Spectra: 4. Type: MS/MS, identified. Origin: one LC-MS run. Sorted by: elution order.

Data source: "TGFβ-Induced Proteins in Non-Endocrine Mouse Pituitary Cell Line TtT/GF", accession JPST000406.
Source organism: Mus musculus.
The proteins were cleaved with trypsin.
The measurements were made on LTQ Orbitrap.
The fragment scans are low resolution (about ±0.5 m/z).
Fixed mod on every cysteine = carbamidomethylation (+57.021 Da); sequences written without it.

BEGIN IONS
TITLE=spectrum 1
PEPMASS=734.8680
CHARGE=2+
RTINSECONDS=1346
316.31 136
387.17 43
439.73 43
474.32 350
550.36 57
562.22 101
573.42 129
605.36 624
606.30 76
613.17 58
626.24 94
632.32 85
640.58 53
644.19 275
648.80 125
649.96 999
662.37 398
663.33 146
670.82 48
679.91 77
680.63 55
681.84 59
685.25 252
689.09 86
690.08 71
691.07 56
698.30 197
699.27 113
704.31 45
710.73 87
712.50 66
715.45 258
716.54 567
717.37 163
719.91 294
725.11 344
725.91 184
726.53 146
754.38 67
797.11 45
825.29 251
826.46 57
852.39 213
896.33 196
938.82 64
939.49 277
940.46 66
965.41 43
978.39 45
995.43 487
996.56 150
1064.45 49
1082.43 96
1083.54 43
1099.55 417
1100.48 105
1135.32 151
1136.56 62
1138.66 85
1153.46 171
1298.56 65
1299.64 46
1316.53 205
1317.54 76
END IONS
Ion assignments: {"y2+ +YK[Label:13C(6)]": 316.31, "y3+ +A": 387.17, "y4+ +S": 474.32, "y5+ +V": 573.42, "y6+ +A": 644.19, "y7+ +A": 715.45, "y8+ +H": 852.39, "y9+ +S": 939.49, "y10+ +C": 1099.55, "y10++": 550.36, "y12++ +AQ": 649.96, "y13++ +A": 685.25, "b7+": 754.38, "b8+ +A": 825.29, "b9+ +A": 896.33, "b10+ +V": 995.43, "b11+ +S": 1082.43, "b12+ +A": 1153.46, "b13+ +Y": 1316.53, "y6-H2O+": 626.24, "y7-NH3+": 698.30, "y11-H2O++": 605.36, "b10-NH3+": 978.39, "b11-H2O+": 1064.45, "y7-NH3+ 13C": 699.27, "b8+ 13C": 826.46, "y9+ 13C": 940.46, "b10+ 13C": 996.56, "b11+ 13C": 1083.54, "y10+ 13C": 1100.48, "b13+ 13C": 1317.54}
Interpretation: VAAQCSHAAVSAYK[Label:13C(6)], 99%

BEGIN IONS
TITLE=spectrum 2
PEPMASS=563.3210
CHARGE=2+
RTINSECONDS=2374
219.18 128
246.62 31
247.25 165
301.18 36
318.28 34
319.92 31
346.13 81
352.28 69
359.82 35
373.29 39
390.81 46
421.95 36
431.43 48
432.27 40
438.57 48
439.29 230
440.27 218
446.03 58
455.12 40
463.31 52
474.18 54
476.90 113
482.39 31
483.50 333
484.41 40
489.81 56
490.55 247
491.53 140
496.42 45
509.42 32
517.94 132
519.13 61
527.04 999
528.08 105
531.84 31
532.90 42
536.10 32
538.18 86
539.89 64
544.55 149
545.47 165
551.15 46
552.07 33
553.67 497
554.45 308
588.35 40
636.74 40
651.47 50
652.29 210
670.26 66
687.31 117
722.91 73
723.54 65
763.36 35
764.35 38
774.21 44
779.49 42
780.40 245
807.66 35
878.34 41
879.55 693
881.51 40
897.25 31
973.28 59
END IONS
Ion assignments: {"y3+ +AQK[Label:13C(6)]": 352.28, "y4+ +S": 439.29, "y5+ +V": 538.18, "y6+ +N": 652.29, "y7+ +Q": 780.40, "y8+ +V": 879.55, "b2+ +FV": 247.25, "b3+ +V": 346.13, "b4+ +Q": 474.18, "b5+ +N": 588.35, "b6+ +V": 687.31, "y7-NH3+": 763.36, "b6-NH3+": 670.26, "a2+": 219.18, "a3+": 318.28}
Interpretation: FVVQNVSAQK[Label:13C(6)], 99%

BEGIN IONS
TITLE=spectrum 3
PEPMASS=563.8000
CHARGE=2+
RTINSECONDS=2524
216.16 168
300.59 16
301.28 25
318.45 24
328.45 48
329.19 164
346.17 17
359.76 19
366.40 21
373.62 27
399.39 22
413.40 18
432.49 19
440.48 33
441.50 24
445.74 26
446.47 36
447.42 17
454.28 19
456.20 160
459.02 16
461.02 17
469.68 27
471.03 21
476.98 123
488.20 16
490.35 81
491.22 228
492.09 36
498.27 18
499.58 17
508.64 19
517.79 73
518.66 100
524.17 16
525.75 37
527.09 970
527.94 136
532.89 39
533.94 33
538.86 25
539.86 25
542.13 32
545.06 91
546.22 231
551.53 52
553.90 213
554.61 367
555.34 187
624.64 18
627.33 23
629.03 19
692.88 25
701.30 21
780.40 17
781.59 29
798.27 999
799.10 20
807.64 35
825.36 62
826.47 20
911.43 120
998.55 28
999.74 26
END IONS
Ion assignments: {"y3+ +AFR[Label:13C(6)]": 399.39, "y6+ +SNT": 701.30, "y7+ +P": 798.27, "y8+ +L": 911.43, "y8++": 456.20, "b2+ +TN": 216.16, "b3+ +L": 329.19, "b6+ +PSN": 627.33, "a3+": 301.28, "precursor-H2O++": 554.61, "y7+ 13C": 799.10}
Interpretation: TNLPSNTAFR[Label:13C(6)], 99%

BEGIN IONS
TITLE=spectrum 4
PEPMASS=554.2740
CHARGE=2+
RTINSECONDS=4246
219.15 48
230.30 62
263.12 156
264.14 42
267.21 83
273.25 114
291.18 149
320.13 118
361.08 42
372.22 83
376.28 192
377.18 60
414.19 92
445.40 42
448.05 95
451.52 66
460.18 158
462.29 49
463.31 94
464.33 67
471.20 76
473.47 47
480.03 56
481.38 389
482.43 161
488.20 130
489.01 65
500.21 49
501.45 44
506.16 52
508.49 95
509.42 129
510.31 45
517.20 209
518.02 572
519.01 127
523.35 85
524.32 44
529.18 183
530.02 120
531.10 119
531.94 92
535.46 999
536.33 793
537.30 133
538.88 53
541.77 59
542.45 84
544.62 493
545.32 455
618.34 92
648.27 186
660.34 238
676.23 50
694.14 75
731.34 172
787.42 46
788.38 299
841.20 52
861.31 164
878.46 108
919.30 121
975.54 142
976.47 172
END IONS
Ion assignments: {"y2+ +NK[Label:13C(6)]": 267.21, "y3+ +F": 414.19, "y5+ +VF": 660.34, "y6+ +A": 731.34, "y7+ +G": 788.38, "y8+ +M": 919.30, "y8++": 460.18, "y9+ +G": 976.47, "b3+ +MGM": 320.13, "b5+ +GA": 448.05, "b7+ +VF": 694.14, "b8+ +F": 841.20, "b6-H2O+": 529.18, "b7-H2O+": 676.23, "precursor-H2O++": 545.32}
Interpretation: MGMGAVFFNK[Label:13C(6)], 99%